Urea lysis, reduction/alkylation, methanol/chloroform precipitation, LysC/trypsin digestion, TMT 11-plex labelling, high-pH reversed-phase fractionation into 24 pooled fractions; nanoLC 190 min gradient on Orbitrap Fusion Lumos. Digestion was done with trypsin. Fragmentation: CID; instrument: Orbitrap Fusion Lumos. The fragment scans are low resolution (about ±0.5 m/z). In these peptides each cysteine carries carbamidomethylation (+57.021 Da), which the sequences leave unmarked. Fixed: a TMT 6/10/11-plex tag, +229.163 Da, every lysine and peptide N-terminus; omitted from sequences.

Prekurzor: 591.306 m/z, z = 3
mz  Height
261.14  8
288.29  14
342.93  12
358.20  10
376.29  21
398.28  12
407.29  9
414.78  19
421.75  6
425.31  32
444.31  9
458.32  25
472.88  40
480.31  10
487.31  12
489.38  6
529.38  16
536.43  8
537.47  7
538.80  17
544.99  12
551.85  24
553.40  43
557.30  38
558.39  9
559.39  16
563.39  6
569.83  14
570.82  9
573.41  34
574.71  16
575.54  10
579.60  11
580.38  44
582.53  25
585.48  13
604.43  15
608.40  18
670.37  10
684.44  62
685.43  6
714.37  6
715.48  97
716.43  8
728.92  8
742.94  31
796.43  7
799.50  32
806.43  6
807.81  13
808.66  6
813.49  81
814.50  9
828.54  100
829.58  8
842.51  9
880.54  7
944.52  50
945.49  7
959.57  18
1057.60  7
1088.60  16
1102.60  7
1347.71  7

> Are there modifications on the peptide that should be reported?
Negative.

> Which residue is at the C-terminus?
Arginine (R).

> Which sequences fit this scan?
- LDEQLMEMQHLR, 99%

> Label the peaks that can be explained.
y(2) 288.29 | y(5)(2+) 342.93 | y(6)-H2O(2+) 398.28 | y(6)(2+) or y(3)-H2O 407.29 | b(5)(2+) 414.78 | y(3) 425.31 | b(2) 458.32 | y(7)(2+) 472.88 | b(6)(2+) 480.31 | y(8)(2+) 529.38 | b(7)(2+) 544.99 | y(4) 553.40 | a(3) 559.39 | p-H2O(3+) 585.48 | y(5) 684.44 | y(5)+i 685.43 | b(4) or y(11)(2+) 715.48 | b(10)(2+) 742.94 | y(6)-NH3 796.43 | b(11)(2+) 799.50 | y(6) 813.49 | y(6)+i 814.50 | b(5) 828.54 | b(5)+i 829.58 | y(7) 944.52 | y(7)+i 945.49 | b(6) 959.57 | y(8) 1057.60 | b(7) 1088.60 | b(9) 1347.71

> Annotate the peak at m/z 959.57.
The annotation at m/z 959.57 is b(6), which stands for the first 6 residues (LDEQLM), charge 1+.